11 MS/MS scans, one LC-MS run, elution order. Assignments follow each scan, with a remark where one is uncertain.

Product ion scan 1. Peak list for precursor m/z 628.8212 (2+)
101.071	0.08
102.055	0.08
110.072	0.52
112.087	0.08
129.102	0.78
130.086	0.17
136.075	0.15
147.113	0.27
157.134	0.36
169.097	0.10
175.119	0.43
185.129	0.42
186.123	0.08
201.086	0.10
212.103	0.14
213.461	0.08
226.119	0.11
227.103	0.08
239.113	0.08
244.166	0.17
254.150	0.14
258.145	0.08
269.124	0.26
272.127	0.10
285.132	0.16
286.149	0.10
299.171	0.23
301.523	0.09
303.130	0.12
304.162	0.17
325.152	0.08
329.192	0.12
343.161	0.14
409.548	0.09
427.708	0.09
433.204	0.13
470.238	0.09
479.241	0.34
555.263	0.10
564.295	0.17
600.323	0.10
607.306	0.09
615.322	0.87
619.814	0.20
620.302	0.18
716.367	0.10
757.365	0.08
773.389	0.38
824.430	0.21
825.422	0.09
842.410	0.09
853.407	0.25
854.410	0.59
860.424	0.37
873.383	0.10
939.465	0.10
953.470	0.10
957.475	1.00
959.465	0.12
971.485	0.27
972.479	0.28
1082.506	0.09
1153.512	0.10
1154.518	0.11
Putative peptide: LANPSGTPTGANR with an M+1 precursor (prob. 99%)
Elemental formula: C51H86N18O19
Share of listed intensity explained: 40%
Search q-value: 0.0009
Measured neutral mass: 1255.628 Da (M+1 peak)
Fragment assignments: imm R-NH3 at 112.09, a2 at 157.13, y1 at 175.12, b2 at 185.13, b3 at 299.17, internal PSGT at 343.16, y10-H2O(2+) at 470.24, y10(2+) at 479.24, y6 at 615.32, precursor-NH3(2+) at 619.81, y7 at 716.37, y8 at 773.39, y9-H2O at 842.41, y9 at 860.42, y10-H2O at 939.47, y10 at 957.48

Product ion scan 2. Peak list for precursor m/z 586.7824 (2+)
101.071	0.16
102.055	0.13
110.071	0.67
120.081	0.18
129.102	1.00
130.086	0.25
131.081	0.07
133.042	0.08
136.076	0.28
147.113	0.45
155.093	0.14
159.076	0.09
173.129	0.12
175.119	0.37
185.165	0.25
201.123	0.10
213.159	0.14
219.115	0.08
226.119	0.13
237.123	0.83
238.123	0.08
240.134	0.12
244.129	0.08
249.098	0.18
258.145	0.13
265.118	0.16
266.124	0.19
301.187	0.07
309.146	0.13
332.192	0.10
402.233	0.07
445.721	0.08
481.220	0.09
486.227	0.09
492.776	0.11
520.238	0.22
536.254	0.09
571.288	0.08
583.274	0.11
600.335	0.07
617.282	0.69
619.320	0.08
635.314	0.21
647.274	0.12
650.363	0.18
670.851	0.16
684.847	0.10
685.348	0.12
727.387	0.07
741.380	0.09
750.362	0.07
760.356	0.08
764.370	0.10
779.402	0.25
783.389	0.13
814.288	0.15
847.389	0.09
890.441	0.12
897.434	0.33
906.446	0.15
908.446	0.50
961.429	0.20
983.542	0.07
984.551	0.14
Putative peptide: TYEEAEKFR (prob. 99%)
Elemental formula: C52H77N13O18
Precursor mass error: -0.6 ppm
Share of listed intensity explained: 26%
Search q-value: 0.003
Measured neutral mass: 1171.550 Da
Fragment assignments: imm E at 102.06, imm F at 120.08, imm Y at 136.08, y1 at 175.12, a2 at 237.12, b2 at 265.12, y7-H2O(2+) at 445.72, y8(2+) at 536.25, y5 at 650.36, y6 at 779.40, y7-H2O at 890.44, y7 at 908.45

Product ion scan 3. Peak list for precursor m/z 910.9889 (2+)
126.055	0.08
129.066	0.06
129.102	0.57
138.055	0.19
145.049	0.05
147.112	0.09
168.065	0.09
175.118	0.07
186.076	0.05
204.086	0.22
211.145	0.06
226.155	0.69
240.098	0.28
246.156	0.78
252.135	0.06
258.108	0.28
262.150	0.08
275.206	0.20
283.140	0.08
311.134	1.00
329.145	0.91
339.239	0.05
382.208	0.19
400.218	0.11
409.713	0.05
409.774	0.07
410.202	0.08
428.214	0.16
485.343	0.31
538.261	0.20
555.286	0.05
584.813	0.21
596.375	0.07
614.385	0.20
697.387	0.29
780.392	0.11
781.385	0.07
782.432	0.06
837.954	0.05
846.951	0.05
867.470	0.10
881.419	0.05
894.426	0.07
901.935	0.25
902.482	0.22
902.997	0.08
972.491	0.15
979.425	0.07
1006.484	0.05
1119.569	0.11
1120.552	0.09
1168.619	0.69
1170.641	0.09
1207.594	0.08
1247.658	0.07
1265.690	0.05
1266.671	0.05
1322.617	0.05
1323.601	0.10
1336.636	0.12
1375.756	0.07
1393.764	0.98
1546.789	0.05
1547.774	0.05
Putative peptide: unknown
Measured neutral mass: 1819.963 Da

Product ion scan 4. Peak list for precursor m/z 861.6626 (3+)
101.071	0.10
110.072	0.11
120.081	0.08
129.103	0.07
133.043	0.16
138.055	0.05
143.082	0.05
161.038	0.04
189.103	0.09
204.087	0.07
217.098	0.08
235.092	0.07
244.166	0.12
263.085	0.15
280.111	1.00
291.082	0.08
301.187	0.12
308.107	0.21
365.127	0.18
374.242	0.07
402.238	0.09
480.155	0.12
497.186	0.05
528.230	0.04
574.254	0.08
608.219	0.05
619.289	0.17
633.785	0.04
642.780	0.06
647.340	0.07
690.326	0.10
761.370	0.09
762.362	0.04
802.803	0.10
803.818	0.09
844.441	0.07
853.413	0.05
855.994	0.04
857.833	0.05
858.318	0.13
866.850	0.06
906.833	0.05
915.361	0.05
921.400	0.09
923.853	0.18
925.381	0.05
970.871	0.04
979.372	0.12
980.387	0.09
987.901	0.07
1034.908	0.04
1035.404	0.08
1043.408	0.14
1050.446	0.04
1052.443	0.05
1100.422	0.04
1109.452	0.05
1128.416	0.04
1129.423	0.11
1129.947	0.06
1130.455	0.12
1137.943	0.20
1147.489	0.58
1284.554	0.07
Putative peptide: C(cam)FGDQQNQC(cam)C(cam)HPEC(cam)AAGC(cam)TGPK with an M+1 precursor (prob. 99%)
Elemental formula: C100H152N34O37S5
Share of listed intensity explained: 75%
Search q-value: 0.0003
Measured neutral mass: 2581.966 Da (M+1 peak)
Fragment assignments: imm Q at 101.07, imm H at 110.07, imm F at 120.08, y1-H2O at 129.10, a1 at 133.04, internal AA at 143.08, y2 at 244.17, a2 at 280.11, y3 at 301.19, b2 at 308.11, b3 at 365.13, y4 at 402.24, b4 at 480.16, y11(2+) at 574.25, b5 at 608.22, y6 at 619.29, y12(2+) at 642.78, y7 at 690.33, y8 at 761.37, y14(2+) at 802.80, y15-H2O(2+) at 857.83, y15-NH3(2+) at 858.32, y15(2+) at 866.85, y16-NH3(2+) at 915.36, y9 at 921.40, y16(2+) at 923.85, y17-NH3(2+) at 979.37, y17(2+) at 987.90, y18-NH3(2+) at 1043.41, y10 at 1050.45, y19-H2O(2+) at 1100.42, y19(2+) at 1109.45, y20-NH3(2+) at 1129.42, y11-NH3 at 1130.46, y20(2+) at 1137.94, y11 at 1147.49, y12 at 1284.55

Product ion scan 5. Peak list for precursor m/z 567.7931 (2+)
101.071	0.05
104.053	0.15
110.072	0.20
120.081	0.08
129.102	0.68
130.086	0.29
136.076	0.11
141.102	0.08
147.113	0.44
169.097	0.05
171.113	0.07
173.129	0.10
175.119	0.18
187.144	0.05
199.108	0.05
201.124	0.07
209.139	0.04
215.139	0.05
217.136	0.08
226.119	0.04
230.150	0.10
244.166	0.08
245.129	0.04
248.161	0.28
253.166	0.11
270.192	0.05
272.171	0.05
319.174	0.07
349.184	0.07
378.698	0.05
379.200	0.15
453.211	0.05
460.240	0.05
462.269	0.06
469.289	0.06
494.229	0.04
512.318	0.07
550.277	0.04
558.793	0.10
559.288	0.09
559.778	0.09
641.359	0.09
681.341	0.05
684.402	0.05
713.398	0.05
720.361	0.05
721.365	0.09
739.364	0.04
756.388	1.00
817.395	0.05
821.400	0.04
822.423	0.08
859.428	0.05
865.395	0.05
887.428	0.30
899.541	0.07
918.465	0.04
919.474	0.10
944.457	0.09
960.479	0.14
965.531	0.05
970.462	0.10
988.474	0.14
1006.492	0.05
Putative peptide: IRLEEDMTK (prob. 99%)
Elemental formula: C47H83N13O17S
Precursor mass error: -3.0 ppm
Share of listed intensity explained: 60%
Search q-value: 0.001
Measured neutral mass: 1133.572 Da
Fragment assignments: imm M at 104.05, y1-H2O at 129.10, y1-NH3 at 130.09, y1 at 147.11, y2-H2O at 230.15, y2 at 248.16, b2-NH3 at 253.17, b2 at 270.19, b6(2+) at 378.70, y3 at 379.20, y4 at 494.23, b4 at 512.32, precursor-H2O(2+) at 558.79, b5 at 641.36, b6-NH3 at 739.36, b6 at 756.39, a7 at 859.43, y7 at 865.40, b7 at 887.43, a8 at 960.48, b8-H2O at 970.46, b8 at 988.47

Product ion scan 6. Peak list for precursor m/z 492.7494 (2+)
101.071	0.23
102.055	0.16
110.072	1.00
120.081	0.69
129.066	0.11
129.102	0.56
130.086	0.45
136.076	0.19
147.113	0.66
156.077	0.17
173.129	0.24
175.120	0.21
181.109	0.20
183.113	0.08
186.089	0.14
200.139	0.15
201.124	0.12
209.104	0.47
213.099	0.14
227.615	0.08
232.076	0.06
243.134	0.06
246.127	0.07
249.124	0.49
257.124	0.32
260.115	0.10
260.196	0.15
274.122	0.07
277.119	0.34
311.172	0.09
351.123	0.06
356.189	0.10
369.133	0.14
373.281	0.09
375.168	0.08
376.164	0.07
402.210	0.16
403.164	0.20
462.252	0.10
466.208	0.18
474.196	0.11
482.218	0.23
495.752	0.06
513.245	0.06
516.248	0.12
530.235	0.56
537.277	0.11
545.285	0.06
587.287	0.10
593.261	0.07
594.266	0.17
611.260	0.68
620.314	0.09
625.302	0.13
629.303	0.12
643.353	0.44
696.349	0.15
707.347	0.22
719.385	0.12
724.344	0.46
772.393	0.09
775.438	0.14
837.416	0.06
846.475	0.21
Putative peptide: AGQVVPGYGH (prob. 99%)
Elemental formula: C44H65N13O13
Precursor mass error: +1.8 ppm
Share of listed intensity explained: 23%
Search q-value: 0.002
Measured neutral mass: 983.484 Da
Fragment assignments: a2 at 101.07, imm H at 110.07, b2 at 129.07, imm Y at 136.08, y1 at 156.08, y2 at 213.10, b3 at 257.12, b4 at 356.19, internal PGYG at 375.17, y3 at 376.16, y5 at 530.24, y6 at 629.30, b8 at 772.39

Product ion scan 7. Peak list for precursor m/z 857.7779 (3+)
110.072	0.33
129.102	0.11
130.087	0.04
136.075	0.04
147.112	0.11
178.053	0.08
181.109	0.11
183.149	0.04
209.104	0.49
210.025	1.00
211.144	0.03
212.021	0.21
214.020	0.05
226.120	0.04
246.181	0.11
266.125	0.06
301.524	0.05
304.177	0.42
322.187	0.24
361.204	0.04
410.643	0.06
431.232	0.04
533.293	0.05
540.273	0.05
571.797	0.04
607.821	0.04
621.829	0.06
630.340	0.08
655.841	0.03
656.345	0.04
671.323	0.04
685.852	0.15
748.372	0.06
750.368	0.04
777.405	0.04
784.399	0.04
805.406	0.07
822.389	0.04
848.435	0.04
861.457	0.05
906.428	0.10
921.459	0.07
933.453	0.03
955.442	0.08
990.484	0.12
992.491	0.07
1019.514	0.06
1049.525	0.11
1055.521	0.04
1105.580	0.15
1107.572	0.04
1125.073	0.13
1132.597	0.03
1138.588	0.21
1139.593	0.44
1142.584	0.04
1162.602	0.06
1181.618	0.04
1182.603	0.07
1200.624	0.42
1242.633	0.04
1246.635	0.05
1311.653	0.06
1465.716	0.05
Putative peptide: HALPNSQIMLHQPLGGASGQATDVK with an M+1 precursor (prob. 99%)
Elemental formula: C110H180N34O35S
Share of listed intensity explained: 55%
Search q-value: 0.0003
Measured neutral mass: 2570.312 Da (M+1 peak)
Fragment assignments: imm H at 110.07, y1-H2O at 129.10, y1-NH3 at 130.09, y1 at 147.11, y3(2+) at 181.11, internal LP-CO at 183.15, b2 at 209.10, internal LP at 211.14, internal QP at 226.12, y2 at 246.18, internal HQ at 266.13, b3-H2O at 304.18, b3 at 322.19, y3 at 361.20, b8(2+) at 431.23, internal PNSQI at 540.27, b11(2+) at 621.83, y14-H2O(2+) at 655.84, y14-H2O(2+) iso1 at 656.35, b12(2+) at 685.85, b7 at 748.37, y8 at 805.41, b8 at 861.46, y10 at 933.45, y11 at 990.48, b9 at 992.49, b20(2+) at 1019.51, b10 at 1105.58, y22(2+) at 1125.07, y23(2+) at 1181.62, y13-H2O at 1182.60, y13 at 1200.62, b11 at 1242.63, y14-NH3 at 1311.65, y15 at 1465.72

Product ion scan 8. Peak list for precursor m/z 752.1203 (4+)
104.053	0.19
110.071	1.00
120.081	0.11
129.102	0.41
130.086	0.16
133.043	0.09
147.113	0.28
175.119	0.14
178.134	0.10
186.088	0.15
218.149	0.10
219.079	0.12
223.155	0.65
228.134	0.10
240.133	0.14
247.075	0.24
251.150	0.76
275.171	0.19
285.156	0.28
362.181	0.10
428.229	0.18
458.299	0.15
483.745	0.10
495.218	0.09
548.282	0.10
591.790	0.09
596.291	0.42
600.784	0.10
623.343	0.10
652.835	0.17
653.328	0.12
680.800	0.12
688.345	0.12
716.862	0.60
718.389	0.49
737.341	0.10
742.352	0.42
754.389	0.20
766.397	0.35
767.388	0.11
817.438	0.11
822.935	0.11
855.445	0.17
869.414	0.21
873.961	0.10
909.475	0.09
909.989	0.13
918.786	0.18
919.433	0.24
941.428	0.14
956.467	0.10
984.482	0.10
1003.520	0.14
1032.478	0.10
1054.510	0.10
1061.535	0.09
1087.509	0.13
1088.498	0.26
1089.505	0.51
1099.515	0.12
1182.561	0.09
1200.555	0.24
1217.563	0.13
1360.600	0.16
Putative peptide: HLEDTIRNPDIAGVLC(cam)TDEHGLC(cam)LGAK with an M+1 precursor (prob. 99%)
Elemental formula: C126H206N38O43S2
Share of listed intensity explained: 62%
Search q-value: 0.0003
Measured neutral mass: 3004.452 Da (M+1 peak)
Fragment assignments: imm H at 110.07, y1-H2O at 129.10, y1-NH3 at 130.09, imm C(cam) at 133.04, y1 at 147.11, y2 at 218.15, a2 at 223.16, internal AGV at 228.13, b2 at 251.15, y3 at 275.17, b3-H2O at 362.18, y8(2+) at 428.23, y9-H2O(2+) at 483.75, b4 at 495.22, y5 at 548.28, y11-H2O(2+) at 591.79, b10(2+) at 596.29, y11(2+) at 600.78, b11(2+) at 652.84, y12(2+) at 680.80, b12(2+) at 688.35, b13(2+) at 716.86, y7 at 718.39, y13(2+) at 737.34, b14(2+) at 766.40, b15(2+) at 822.94, y8 at 855.45, y25(3+) at 918.79, y26(3+) at 956.47, y9 at 984.48, y10 at 1099.52, y11-H2O at 1182.56, y11 at 1200.56, y12 at 1360.60

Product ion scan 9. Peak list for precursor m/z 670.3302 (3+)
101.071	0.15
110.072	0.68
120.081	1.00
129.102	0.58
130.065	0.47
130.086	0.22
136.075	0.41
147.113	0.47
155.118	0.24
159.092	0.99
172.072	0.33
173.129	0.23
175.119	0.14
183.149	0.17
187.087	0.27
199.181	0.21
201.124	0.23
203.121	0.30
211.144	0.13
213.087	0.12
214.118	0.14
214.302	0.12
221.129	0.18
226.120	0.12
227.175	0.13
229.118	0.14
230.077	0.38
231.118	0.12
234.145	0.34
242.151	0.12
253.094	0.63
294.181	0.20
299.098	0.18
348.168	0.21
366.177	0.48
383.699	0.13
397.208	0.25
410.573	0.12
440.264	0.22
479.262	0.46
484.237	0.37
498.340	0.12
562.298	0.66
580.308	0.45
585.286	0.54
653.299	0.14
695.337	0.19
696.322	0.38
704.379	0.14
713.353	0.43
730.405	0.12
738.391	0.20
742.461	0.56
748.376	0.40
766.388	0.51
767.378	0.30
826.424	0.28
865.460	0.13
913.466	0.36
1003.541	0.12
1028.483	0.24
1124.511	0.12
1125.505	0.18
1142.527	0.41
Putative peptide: HDIITWVNDSLQTSYSK with an M+2 precursor (prob. 99%)
Elemental formula: C89H135N23O30
Share of listed intensity explained: 69%
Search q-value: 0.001
Measured neutral mass: 2007.969 Da (M+2 peak)
Fragment assignments: imm Q at 101.07, imm H at 110.07, y1-H2O at 129.10, y1-NH3 at 130.09, imm Y at 136.08, y1 at 147.11, imm W at 159.09, internal SL-CO at 173.13, internal II-CO at 199.18, internal SL at 201.12, internal VN at 214.12, internal II at 227.18, internal DI at 229.12, internal ND at 230.08, y2 at 234.15, internal LQ at 242.15, b2 at 253.09, b3-H2O at 348.17, b3 at 366.18, b6(2+) at 383.70, y3 at 397.21, b4 at 479.26, y4 at 484.24, b5-H2O at 562.30, b5 at 580.31, y5 at 585.29, y6-H2O at 695.34, y6-NH3 at 696.32, y6 at 713.35, a6 at 738.39, b6-H2O at 748.38, b6 at 766.39, y7 at 826.42, b7 at 865.46, y8 at 913.47, y9 at 1028.48, y10-H2O at 1124.51, y10-NH3 at 1125.51, y10 at 1142.53

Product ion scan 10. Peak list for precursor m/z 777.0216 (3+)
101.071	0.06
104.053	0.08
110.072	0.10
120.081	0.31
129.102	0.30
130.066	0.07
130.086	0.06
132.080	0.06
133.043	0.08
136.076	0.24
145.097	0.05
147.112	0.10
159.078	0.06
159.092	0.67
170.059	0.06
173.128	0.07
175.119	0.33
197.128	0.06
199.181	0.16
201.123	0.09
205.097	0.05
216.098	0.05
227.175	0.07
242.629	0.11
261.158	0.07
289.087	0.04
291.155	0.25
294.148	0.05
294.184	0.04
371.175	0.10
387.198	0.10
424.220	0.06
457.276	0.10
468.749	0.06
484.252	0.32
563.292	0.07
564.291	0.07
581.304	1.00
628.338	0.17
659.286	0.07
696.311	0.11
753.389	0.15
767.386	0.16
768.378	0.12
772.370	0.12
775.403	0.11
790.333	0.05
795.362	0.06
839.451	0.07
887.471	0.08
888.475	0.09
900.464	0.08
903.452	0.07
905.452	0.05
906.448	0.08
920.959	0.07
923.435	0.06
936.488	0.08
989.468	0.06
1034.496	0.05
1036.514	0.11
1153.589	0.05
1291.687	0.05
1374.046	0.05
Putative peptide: IIDDSEVMQEDDGLWPPPDR with an M+2 precursor (prob. 90%)
Elemental formula: C100H151N25O37S
Share of listed intensity explained: 46%
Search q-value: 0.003
Measured neutral mass: 2328.043 Da (M+2 peak)
Fragment assignments: imm Q at 101.07, imm M at 104.05, imm W at 159.09, y1 at 175.12, a2 at 199.18, b2 at 227.18, y4(2+) at 242.63, y5(2+) at 291.16, y3 at 387.20, y4 at 484.25, y5-H2O at 563.29, y5-H2O iso1 at 564.29, y5 at 581.30, y6 at 767.39, b7 at 772.37, y9-H2O at 1034.50

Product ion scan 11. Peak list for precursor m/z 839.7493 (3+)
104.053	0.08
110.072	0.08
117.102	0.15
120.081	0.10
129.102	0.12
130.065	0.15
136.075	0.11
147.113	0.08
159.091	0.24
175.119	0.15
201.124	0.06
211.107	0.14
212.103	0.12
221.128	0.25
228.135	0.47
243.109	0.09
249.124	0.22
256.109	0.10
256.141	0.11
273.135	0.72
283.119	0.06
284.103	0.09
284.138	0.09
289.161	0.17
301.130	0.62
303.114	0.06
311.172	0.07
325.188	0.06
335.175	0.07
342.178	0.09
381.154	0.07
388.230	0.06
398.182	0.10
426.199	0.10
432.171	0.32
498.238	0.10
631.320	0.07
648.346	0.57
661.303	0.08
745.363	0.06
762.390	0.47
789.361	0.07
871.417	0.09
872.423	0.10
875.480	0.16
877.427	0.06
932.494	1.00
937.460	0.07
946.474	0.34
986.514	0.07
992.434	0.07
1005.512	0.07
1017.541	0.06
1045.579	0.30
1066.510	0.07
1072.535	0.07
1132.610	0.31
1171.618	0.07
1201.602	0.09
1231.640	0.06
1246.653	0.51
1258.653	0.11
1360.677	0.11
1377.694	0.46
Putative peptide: VQNPWPNVDAHSGVLLQYYGMK with an M+1 precursor (prob. 90%)
Elemental formula: C115H170N30O32S
Share of listed intensity explained: 27%
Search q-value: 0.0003
Measured neutral mass: 2516.226 Da (M+1 peak)
Fragment assignments: imm M at 104.05, imm H at 110.07, y1-H2O at 129.10, imm Y at 136.08, y1 at 147.11, imm W at 159.09, b2-NH3 at 211.11, b2 at 228.14, internal PNV at 311.17, y3 at 335.18, b3 at 342.18, internal NPW at 398.18, internal PNVD at 426.20, y4 at 498.24, y5 at 661.30, y6 at 789.36, y17-H2O(2+) at 937.46, y17(2+) at 946.47, y10 at 1171.62, y11 at 1258.65, y12-H2O at 1377.69

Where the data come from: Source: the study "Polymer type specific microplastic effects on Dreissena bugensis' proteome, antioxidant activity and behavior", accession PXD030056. Source species: Dreissena rostriformis bugensis. The sample: material: digestive gland. The enzyme used for digestion was trypsin. Acquisition was done on Q Exactive HF-X.